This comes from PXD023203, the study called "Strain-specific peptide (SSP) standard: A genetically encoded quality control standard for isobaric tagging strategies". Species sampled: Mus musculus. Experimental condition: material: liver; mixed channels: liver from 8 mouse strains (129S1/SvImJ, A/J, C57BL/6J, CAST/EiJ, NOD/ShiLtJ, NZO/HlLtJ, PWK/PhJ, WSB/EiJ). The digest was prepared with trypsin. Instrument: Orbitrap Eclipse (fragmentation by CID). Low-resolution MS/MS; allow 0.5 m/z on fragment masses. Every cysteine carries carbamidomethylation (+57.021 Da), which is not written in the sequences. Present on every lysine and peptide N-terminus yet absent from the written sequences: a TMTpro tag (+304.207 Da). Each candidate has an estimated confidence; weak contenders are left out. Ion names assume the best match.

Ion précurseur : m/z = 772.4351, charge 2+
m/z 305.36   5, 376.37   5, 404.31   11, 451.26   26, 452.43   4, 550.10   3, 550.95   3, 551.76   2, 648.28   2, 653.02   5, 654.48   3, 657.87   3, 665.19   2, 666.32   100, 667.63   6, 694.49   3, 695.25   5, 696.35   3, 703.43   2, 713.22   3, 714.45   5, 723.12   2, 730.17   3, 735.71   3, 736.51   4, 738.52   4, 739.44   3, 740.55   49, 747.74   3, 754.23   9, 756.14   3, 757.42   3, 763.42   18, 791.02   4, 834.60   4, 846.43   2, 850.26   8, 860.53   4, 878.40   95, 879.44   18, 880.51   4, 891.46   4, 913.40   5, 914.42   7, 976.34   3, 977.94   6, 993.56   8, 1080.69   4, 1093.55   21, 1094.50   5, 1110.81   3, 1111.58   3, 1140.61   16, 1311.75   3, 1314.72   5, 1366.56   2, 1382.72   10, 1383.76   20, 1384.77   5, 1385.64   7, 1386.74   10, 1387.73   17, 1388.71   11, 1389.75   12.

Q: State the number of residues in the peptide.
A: It contains 8 residues.

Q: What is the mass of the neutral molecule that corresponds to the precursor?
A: The m/z less the proton mass (1.00728), all multiplied by 2, is 1542.856 Da.

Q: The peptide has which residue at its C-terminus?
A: Lysine (K).

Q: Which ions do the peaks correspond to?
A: {"451.26": "y1 +K", "878.40": "y5", "993.56": "y6 +D", "1140.61": "y7 +F", "404.31": "b1 +V", "666.32": "b3 +FD", "891.46": "b5 +PQ", "1093.55": "b7 +SD", "860.53": "y5-H2O", "648.28": "b3-H2O", "376.37": "a1", "452.43": "y1 iso1", "879.44": "y5 iso1", "1094.50": "b7 iso1"}

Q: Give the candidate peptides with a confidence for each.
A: VFDPQSDK
Certainty: very high, 99%

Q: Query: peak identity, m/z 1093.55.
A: The ion at m/z 1093.55 is b7, corresponding to the first 7 residues (VFDPQSD), charge 1+.

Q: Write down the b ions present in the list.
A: b1, b3, b5 and b7.

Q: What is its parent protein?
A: Actin-related protein 2/3 complex subunit 3 (Arpc3, Q9JM76), residues 148 to 155.

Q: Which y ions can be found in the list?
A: y1, y5, y6 and y7.